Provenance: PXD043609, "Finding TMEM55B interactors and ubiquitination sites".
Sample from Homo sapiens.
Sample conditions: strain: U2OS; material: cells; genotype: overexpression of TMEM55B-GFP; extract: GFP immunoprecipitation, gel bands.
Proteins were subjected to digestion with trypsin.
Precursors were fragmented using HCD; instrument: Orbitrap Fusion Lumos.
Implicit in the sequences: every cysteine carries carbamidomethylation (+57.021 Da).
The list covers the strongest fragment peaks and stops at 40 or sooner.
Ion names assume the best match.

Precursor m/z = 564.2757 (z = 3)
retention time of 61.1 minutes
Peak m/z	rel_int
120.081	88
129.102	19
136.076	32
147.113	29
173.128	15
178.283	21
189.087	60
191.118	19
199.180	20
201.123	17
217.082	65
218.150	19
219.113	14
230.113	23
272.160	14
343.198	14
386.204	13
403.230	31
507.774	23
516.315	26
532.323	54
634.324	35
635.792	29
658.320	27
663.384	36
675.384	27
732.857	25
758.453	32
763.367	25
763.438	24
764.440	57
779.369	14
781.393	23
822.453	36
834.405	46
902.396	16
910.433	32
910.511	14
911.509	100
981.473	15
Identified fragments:
834.405,y7+
634.324,y5+
147.113,y1+
658.320,b5+
763.367,y6+
230.113,b2+
129.102,y1-H2O+
343.198,b3+
Sequence: TQLWEAQAEMENIK 0.99
Modified residues: none; Calculated monoisotopic mass: 1689.8032 Da; Precursor mass error: +1.2 ppm; Explained intensity: 18%; From protein: Rab GTPase-binding effector protein 1 (RABEP1, Q15276); Location: 76-89; Organism: Homo sapiens; Neutral mass: 1689.805 Da